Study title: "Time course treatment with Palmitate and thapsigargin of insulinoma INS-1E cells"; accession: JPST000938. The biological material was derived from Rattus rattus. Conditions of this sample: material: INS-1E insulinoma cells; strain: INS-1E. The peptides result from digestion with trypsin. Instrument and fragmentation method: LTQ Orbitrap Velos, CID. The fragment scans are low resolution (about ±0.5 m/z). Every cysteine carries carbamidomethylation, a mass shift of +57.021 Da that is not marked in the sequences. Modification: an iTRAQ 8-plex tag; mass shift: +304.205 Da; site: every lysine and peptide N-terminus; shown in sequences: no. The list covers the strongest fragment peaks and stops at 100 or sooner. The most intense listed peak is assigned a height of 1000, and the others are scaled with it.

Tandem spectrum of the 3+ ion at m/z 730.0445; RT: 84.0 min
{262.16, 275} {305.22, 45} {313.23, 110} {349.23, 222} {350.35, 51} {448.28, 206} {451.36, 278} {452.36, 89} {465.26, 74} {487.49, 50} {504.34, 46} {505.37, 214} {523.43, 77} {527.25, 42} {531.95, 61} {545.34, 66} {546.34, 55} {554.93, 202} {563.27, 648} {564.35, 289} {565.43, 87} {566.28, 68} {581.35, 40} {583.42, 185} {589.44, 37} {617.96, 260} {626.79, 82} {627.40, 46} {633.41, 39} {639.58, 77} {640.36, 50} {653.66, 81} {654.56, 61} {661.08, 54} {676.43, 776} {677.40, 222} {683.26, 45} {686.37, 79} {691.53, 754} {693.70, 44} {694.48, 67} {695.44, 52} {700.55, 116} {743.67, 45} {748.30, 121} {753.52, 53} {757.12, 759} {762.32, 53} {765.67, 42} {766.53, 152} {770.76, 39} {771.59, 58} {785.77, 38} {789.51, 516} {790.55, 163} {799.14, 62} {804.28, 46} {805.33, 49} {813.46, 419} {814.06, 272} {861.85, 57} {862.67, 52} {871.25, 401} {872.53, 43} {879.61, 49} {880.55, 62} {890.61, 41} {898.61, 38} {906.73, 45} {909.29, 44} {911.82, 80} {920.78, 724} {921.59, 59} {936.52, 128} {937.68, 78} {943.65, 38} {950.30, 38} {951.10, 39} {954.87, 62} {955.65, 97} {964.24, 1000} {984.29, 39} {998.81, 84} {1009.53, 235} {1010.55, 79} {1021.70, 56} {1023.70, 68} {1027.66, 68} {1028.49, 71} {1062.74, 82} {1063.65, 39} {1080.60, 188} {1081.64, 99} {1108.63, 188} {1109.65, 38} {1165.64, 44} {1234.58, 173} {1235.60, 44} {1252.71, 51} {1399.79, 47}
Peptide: CTSLNEVGSFLIDVSSR (99%)
Molecular formula: C86[13C]7H154N25[15N]O32S
Calculated mass: 2187.1148 Da
Matched intensity: 72%
Bonds covered: 13 of 16
Measured neutral mass: 2187.112 Da
Residues the ladder does not order: T2-L4, S16-R17
Fragment annotation: 964.24 b15++ | 676.43 y6 | 757.12 b11++ | 691.53 b10-H2O++ | 920.78 b14++ | 563.27 y5 | 789.51 y7 | 813.46 b12++ | 871.25 b13++ | 564.35 y5 isotope | 262.16 y2 | 617.96 b9-H2O++ | 1009.53 b6 | 677.40 y6 isotope | 349.23 y3 | 505.37 b6++ | 448.28 y4 | 554.93 b7++ | 1080.60 y10 | 1108.63 b7 | 583.42 b8++ | 790.55 y7 isotope | 766.53 b4 | 936.52 y8 | 700.55 b10++ | 1081.64 y10 isotope | 998.81 b16-H2O++ | 626.79 b9++ | 1010.55 b6 isotope | 937.68 y8 isotope | 465.26 b1 | 1023.70 y9 | 545.34 y5-H2O | 880.55 b5 | 350.35 y3 isotope | 1252.71 b9 | 1399.79 b10 | 1165.64 b8 | 1109.65 b7 isotope